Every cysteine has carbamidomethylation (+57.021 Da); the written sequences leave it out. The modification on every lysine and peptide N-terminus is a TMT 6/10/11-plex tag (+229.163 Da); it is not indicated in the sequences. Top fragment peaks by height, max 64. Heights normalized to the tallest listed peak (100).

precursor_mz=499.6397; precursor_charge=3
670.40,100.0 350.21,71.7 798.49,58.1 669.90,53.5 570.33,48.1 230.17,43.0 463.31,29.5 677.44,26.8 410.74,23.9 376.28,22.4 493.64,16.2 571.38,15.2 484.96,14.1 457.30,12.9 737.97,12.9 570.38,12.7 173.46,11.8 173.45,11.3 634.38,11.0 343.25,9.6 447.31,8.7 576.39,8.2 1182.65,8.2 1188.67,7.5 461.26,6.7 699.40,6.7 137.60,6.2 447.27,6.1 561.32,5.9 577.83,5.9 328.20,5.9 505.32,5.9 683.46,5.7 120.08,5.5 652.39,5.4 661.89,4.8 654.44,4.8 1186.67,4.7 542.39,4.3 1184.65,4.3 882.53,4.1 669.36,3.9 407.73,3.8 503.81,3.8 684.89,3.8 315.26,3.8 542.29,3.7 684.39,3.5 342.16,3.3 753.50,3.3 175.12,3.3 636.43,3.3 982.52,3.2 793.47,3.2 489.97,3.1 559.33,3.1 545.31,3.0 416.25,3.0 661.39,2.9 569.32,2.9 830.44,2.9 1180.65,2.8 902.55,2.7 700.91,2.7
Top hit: LNILDTLSK + a sodium ion in place of a proton (+21.982 Da) (site open)
Confidence: highly likely
Protein match: 26S proteasome non-ATPase regulatory subunit 2 (PSMD2, Q13200)
Organism: Homo sapiens
Precursor neutral mass: 1495.897 Da
Peak identities:
230.17	tag ion
315.26	a1
343.25	b1
376.28	y1
407.73	y5²⁺
457.30	b2
463.31	y2
493.64	parent-H2O³⁺
542.39	a3
569.32	y8-NH3²⁺
570.38	b3
576.39	y3
577.83	y8²⁺
677.44	y4
683.46	b4

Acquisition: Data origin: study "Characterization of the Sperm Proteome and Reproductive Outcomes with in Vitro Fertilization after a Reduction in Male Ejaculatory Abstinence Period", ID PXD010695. The sample was prepared from Homo sapiens. Sperm proteins digested with trypsin; label-free LC-MS/MS proteomics and analysis of lysine modifications (trimethyl, butyryl, propionyl, malonyl). Experimental condition: material: sperm from semen; clinical group: normal. For digestion, trypsin was used. Fragmentation: HCD; instrument: Orbitrap Fusion.